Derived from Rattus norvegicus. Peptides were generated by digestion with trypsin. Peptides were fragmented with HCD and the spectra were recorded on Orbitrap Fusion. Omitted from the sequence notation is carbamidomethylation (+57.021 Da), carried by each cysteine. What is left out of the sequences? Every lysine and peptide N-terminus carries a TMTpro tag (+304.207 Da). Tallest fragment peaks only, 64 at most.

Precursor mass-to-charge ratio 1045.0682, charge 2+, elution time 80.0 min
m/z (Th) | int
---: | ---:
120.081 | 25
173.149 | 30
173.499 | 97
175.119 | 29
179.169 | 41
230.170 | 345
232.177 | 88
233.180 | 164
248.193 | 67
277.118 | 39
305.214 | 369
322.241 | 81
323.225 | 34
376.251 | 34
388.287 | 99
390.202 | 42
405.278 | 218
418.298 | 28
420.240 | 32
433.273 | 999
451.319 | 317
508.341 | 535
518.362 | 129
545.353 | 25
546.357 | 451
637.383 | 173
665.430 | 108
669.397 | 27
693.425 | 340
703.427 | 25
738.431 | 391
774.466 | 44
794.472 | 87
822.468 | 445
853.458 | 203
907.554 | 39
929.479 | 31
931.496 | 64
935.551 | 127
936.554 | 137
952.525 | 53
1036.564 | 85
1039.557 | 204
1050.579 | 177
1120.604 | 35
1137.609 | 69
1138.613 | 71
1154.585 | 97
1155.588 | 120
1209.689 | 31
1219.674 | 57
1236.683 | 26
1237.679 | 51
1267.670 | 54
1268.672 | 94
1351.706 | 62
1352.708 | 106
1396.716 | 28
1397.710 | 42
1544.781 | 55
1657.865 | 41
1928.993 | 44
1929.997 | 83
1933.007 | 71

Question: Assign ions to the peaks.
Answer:
  451.319 y1 +K
  508.341 y2 +G
  637.383 y3 +E
  738.431 y4 +T
  853.458 y5 +D
  952.525 y6 +V
  1039.557 y7 +S
  1154.585 y8 +D
  1267.670 y9 +I
  1396.716 y10 +E
  433.273 b1 +Q
  546.357 b2 +L
  693.425 b3 +F
  822.468 b4 +E
  935.551 b5 +I
  1050.579 b6 +D
  1137.609 b7 +S
  1236.683 b8 +V
  1351.706 b9 +D
  405.278 a1
  518.362 a2
  665.430 a3
  794.472 a4
  907.554 a5
  1036.564 precursor-17^2
  277.118 FE internal
  390.202 LFE internal
  120.081 immonium F
  305.214 intact tag
  936.554 b5 isotope
  1138.613 b7 isotope
  1155.588 y8 isotope
  1397.710 y10 isotope

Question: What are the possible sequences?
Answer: QLFEIDSVDTEGK
Match confidence: 99%

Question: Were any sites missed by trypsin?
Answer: None present.

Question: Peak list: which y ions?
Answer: y1, y2, y3, y4, y5, y6, y7, y8, y9 and y10.

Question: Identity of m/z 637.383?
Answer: That's y3 at m/z 637.383, in other words the last 3 residues (EGK), charge 1+.

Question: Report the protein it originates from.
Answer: BAG family molecular chaperone regulator 5 (Bag5, Q5QJC9), residues 49 to 61.